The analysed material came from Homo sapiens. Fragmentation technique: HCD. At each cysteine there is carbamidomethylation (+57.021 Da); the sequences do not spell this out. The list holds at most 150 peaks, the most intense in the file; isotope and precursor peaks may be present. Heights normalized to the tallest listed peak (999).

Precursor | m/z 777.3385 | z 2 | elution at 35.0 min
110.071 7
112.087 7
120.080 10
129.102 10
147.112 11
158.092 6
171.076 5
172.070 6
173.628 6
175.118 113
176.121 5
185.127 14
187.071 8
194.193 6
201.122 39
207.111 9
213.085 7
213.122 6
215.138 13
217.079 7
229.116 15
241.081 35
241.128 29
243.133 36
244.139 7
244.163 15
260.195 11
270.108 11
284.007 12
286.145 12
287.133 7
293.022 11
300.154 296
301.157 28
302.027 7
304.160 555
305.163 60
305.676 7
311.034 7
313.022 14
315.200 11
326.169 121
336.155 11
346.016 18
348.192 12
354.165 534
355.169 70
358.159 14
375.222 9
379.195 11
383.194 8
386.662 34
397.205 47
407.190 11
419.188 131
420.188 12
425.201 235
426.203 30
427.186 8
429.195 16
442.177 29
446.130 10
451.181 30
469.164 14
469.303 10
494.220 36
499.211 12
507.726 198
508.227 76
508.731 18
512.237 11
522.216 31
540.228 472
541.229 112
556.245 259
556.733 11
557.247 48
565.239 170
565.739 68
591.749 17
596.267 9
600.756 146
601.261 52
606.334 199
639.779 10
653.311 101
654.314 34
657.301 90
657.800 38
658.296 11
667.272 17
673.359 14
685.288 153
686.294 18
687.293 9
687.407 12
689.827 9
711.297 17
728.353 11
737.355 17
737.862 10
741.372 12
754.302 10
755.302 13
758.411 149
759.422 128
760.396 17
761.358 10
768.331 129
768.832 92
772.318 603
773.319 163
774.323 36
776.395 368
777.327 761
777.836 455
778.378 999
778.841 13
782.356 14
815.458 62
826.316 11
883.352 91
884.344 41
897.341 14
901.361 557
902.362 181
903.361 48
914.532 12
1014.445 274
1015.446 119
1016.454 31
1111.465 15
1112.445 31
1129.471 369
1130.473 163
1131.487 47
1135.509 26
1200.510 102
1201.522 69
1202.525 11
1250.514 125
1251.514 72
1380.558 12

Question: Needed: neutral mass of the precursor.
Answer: The m/z less the proton mass (1.00728), all multiplied by 2, is 1552.662 Da.

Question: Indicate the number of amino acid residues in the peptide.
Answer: It has 13 residues.

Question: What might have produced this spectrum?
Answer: [Gln->pyro-Glu]-QELADLESEHDER - very high

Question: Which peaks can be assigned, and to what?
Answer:
imm. H	110.07
imm. R-NH3	112.09
y1-NH3	158.09
y1	175.12
y1 M+1	176.12
int LA	185.13
int AD	187.07
int DL-CO	201.12
a2	213.09
int EL-CO	215.14
int ES	217.08
int DL	229.12
b2	241.08
int EL	243.13
int EL M+1	244.14
y2-NH3	287.13
int LAD	300.15
int LAD M+1	301.16
y2	304.16
y2 M+1	305.16
a3	326.17
b3-H2O	336.16
b3	354.17
b3 M+1	355.17
int DLE	358.16
y6++	386.66
a4	397.21
b4-H2O	407.19
y3	419.19
y3 M+1	420.19
b4	425.20
b4 M+1	426.20
int ELAD	429.20
y7-H2O++	442.18
y7++	451.18
int SEHD	469.16
y8-NH3++	499.21
y8++	507.73
y8++ M+1	508.23
y8++ M+2	508.73
a5	512.24
b5-H2O	522.22
b5	540.23
b5 M+1	541.23
y4	556.25
y4 M+1	557.25
y9++	565.24
y9++ M+1	565.74
y10-H2O++	591.75
y10++	600.76
y10++ M+1	601.26
b6	653.31
b6 M+1	654.31
y11++	657.30
y11++ M+1	657.80
y11++ M+2	658.30
y5-H2O	667.27
y5	685.29
y5 M+1	686.29
y5 M+2	687.29
y6-H2O	754.30
p-H2O++	768.33
p-H2O++ M+1	768.83
y6	772.32
y6 M+1	773.32
y6 M+2	774.32
b7	782.36
y7-H2O	883.35
y7	901.36
y7 M+1	902.36
y7 M+2	903.36
y8	1014.45
y8 M+1	1015.45
y8 M+2	1016.45
y9-H2O	1111.47
y9-NH3	1112.45
y9	1129.47
y9 M+1	1130.47
y10	1200.51
y10 M+1	1201.52
y10 M+2	1202.53
b11	1250.51
b11 M+1	1251.51

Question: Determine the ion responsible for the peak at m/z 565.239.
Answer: The peak at m/z 565.239 comes from y9++, that is, the last 9 residues (DLESEHDER), charge 2+.

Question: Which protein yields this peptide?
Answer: Zinc finger protein 692 (ZNF692, Q9BU19), residues 155 to 167.

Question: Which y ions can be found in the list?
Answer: y1, y2, y3, y4, y5, y6, y7, y8, y9, y10 and y11.